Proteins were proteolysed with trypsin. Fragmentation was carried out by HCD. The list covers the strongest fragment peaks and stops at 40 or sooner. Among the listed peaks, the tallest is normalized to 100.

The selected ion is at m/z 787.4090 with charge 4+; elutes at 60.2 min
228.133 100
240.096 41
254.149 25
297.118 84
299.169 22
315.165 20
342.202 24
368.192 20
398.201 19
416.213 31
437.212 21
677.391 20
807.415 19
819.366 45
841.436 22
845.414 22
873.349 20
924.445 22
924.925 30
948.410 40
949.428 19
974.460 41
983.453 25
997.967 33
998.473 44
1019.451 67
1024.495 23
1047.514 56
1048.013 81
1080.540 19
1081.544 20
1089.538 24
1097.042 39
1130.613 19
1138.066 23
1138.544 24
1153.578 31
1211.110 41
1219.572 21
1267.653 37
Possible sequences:
  [Carbamidomethyl]-LGANSLLDLVVFGRAC[Carbamidomethyl]ALSIAESC[Carbamidomethyl]RPGDK (0.60)
Annotation: 228.133 is b2, 299.169 is b3, 315.165 is internal NSL, 342.202 is internal LLD, 398.201 is y4-H2O, 416.213 is y4, 819.366 is y7, 841.436 is b8, 845.414 is y23+++, 924.445 is y17++, 948.410 is y8, 997.967 is y18++, 998.473 is y18++ isotope, 1019.451 is y9, 1047.514 is y19++, 1048.013 is y19++ isotope, 1097.042 is y20++, 1153.578 is y21++, 1211.110 is y22++, 1219.572 is y11, 1267.653 is y23++